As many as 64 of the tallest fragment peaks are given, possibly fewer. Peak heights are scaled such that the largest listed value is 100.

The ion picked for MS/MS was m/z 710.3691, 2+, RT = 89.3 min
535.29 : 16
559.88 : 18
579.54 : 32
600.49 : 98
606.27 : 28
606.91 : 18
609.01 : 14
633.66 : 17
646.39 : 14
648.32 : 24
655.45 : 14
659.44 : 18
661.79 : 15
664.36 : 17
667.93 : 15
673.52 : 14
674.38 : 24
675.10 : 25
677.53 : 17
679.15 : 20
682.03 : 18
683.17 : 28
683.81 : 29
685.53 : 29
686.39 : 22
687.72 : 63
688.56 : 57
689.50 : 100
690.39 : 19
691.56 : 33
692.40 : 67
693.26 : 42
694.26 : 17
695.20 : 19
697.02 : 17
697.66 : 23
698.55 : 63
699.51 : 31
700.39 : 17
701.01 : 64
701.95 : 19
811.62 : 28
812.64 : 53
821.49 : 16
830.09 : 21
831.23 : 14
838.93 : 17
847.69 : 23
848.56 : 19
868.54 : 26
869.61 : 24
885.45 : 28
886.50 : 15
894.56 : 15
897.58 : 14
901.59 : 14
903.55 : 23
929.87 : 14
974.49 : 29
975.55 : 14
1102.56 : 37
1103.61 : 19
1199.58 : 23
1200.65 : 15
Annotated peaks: 535.29 y4, 648.32 y5, 811.62 y6, 974.49 y7, 1102.56 y9, 1199.58 y10, 600.49 y10^2+, 885.45 b7, 701.01 precursor-18^2+, 886.50 b7 isotope, 975.55 y7 isotope, 1103.61 y9 isotope, 1200.65 y10 isotope
Best candidate: (cam)-YPGAYYIFQIK
How sure: 0.80
Not ruled out: -

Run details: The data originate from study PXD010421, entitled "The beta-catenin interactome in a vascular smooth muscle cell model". Biological source: Rattus norvegicus. Proteolysis was carried out with trypsin. Spectra from LTQ Orbitrap Elite, fragmentation method CID. Fragment masses are of low resolution, good to about 0.5 m/z.